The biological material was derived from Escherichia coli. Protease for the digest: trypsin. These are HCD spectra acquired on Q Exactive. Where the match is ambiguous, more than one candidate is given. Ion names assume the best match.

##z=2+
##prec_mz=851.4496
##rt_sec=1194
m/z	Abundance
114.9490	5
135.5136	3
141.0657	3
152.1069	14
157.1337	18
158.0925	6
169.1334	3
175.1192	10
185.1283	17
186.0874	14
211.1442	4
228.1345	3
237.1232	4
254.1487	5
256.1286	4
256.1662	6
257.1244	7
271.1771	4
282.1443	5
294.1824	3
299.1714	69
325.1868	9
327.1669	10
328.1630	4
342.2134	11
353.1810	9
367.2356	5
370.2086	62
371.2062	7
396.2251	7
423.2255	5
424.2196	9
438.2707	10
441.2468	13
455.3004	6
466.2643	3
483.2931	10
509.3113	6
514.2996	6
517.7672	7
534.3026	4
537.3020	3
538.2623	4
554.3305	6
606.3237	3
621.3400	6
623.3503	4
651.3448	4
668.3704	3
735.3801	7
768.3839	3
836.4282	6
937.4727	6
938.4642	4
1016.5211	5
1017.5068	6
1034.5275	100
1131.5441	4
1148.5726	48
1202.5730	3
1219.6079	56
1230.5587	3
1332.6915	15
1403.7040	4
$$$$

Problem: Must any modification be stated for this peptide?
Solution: Yes. Reportable: crotonylation on K14.

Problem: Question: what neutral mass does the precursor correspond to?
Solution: By the relation M = (m/z − 1.00728) × 2, M is 1700.885 Da.

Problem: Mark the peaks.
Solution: 175.12 [y1 +R], 534.30 [y3 +YK(+68.03)], 621.34 [y4 +S], 735.38 [y5 +N], 836.43 [y6 +T], 937.47 [y7 +T], 1034.53 [y8 +P], 517.77 [y8^2], 1148.57 [y9 +N], 1219.61 [y10 +A], 1332.69 [y11 +L], 185.13 [b2 +AI], 299.17 [b3 +N], 370.21 [b4 +A], 483.29 [b5 +L], 554.33 [b6 +A], 668.37 [b7 +N], 158.09 [y1-NH3], 1016.52 [y8-H2O], 1017.51 [y8-NH3], 1131.54 [y9-NH3], 1202.57 [y10-NH3], 282.14 [b3-NH3], 353.18 [b4-NH3], 466.26 [b5-NH3], 537.30 [b6-NH3], 651.34 [b7-NH3], 157.13 [a2], 271.18 [a3], 342.21 [a4], 455.30 [a5], 186.09 [NA internal], 228.13 [IN internal], 256.17 [ALA internal], 396.23 [LANP internal]

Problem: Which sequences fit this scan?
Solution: AINALANPTTNSYK(+68.03)R
ID confidence: 99%

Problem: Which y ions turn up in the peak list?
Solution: y1, y3, y4, y5, y6, y7, y8, y9, y10 and y11.

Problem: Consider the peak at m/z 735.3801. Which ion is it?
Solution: The annotation at m/z 735.3801 is y5, which stands for the last 5 residues (NSYKR), charge 1+.